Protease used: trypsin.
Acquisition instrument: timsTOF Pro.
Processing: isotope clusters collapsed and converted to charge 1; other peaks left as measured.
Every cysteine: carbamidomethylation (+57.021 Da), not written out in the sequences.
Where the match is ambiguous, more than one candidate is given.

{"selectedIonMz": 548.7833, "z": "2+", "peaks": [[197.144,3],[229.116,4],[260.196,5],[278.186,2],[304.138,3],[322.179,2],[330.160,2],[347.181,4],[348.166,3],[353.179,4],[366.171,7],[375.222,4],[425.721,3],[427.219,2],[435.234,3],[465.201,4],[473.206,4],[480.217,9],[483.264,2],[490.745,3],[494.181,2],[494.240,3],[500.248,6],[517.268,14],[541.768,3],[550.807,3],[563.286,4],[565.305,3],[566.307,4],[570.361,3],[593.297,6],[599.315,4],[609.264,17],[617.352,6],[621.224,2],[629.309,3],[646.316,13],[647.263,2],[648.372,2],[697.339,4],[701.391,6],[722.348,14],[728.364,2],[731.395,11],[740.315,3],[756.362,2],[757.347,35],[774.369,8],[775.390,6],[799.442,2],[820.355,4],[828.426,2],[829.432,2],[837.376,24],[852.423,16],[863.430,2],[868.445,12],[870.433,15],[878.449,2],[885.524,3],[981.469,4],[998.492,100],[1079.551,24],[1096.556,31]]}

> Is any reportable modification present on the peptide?
None to report.

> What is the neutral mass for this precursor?
1095.552 Da = 2 × (m/z − 1.00728).

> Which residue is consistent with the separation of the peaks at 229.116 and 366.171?
It works out to 137.055, which fits histidine (H) (residue mass 137.059).

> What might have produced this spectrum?
DIHNLEDIK
Posterior probability: 0.99

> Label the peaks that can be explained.
260.196: y2, 375.222: y3, 617.352: y5, 731.395: y6, 868.445: y7, 229.116: b2, 366.171: b3, 480.217: b4, 593.297: b5, 722.348: b6, 837.376: b7, 425.721: y7-H2O++, 348.166: b3-H2O, 820.355: b7-NH3, 565.305: a5, 1096.556: precursor

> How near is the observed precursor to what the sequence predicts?
The calculated value is m/z 548.7853, and the resulting error is -3.6 ppm.

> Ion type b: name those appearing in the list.
b2, b3, b4, b5, b6 and b7.

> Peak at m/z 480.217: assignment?
m/z 480.217 corresponds to b4, i.e. the first 4 residues (DIHN), charge 1+.